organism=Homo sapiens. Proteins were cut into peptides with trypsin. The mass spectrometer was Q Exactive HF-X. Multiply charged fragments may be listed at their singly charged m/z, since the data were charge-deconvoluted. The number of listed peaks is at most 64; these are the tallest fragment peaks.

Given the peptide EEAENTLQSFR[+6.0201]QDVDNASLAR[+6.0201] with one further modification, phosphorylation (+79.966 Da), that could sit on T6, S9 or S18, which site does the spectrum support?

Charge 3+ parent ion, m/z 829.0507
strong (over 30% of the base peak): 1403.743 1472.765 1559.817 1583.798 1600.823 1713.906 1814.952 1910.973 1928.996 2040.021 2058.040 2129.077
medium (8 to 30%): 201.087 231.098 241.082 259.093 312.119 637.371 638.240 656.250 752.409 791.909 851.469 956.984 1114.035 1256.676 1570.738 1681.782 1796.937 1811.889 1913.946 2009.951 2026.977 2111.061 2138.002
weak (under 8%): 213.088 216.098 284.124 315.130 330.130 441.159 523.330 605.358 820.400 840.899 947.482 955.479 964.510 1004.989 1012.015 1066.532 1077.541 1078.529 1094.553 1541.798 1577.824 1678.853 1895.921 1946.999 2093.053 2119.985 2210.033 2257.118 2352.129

The site is S9, that is, EEAENTLQS[+79.9663]FR[+6.0201]QDVDNASLAR[+6.0201]. The evidence from y13 at 1570.738 and y15 at 1811.889 fits S9 and not T6. A modification at S9 accounts for y6 at 637.371, y11 at 1256.676 and y12 at 1403.743, whereas one at S18 does not.

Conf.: very high
Peak annotations: y17-H3PO4 at 1928.996; y15-H3PO4 at 1713.906; y19-H3PO4 at 2129.077; y14-H3PO4 at 1600.823; y16-H3PO4 at 1814.952; y13-H3PO4 at 1472.765; y18-H3PO4 at 2058.040; y12 at 1403.743; y6 at 637.371; y17 at 2026.977; b2 at 259.093; a2 at 231.098; y11 at 1256.676; b3-H2O at 312.119; int(EA) at 201.087; b2-H2O at 241.082; y13 at 1570.738; y15 at 1811.889; b6-H2O at 656.250; y8 at 851.469; y14-NH3 at 1681.782; y17-NH3 at 2009.951; y18-H2O at 2138.002; y19 2+ at 1114.035; y16-NH3 at 1895.921; y10 at 1094.553; b3 at 330.130; int(AEN) at 315.130; int(NT) at 216.098; b4-H2O at 441.159; y14-H2O 2+ at 840.899; y5 at 523.330; y19-NH3 at 2210.033; y17-H2O 2+ at 1004.989